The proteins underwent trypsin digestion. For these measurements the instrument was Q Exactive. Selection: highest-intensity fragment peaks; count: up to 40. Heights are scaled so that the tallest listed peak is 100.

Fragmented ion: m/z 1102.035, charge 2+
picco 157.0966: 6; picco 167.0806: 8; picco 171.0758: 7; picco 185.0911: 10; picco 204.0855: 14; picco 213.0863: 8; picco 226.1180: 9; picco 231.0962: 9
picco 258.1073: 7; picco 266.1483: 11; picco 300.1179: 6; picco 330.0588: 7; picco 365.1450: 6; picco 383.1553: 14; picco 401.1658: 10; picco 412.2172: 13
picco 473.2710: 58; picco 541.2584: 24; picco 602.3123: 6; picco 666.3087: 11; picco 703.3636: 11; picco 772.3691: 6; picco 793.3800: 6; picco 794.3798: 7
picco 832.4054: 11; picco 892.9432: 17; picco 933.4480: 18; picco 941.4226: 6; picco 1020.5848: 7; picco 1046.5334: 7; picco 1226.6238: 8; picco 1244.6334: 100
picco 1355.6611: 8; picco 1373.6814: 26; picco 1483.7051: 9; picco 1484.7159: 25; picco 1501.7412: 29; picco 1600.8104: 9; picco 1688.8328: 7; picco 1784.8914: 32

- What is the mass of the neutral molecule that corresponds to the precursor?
  Using (m/z − 1.00728) × 2, the mass is 2202.055 Da.

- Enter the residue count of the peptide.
  It contains 20 residues.

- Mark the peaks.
  y4 = 473.2710, y5 +E = 602.3123, y6 +T = 703.3636, y7 +E = 832.4054, y8 +T = 933.4480, y9 +L = 1046.5334, y11 +PT = 1244.6334, y12 +E = 1373.6814, y13 +Q = 1501.7412, y14 +V = 1600.8104, y16 +PS = 1784.8914, y16^2+ = 892.9432, b2 +ET = 231.0962, y11-H2O = 1226.6238, y12-H2O = 1355.6611, y13-NH3 = 1484.7159, b2-H2O = 213.0863, b3-H2O = 300.1179, b4-H2O = 401.1658, b9-H2O = 941.4226, internal PS-CO = 157.0966, internal PS-H2O = 167.0806, internal PS = 185.0911, internal PQ = 226.1180, internal QE = 258.1073, internal PSVQ = 412.2172, internal PSVQE = 541.2584

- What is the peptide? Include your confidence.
  ETSTPSVQEPTLTETEPQTK
Reliability: 99%

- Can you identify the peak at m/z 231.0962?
  That's b2 at m/z 231.0962, in other words the first 2 residues (ET), charge 1+.

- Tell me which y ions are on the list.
  y4, y5, y6, y7, y8, y9, y11, y12, y13, y14 and y16.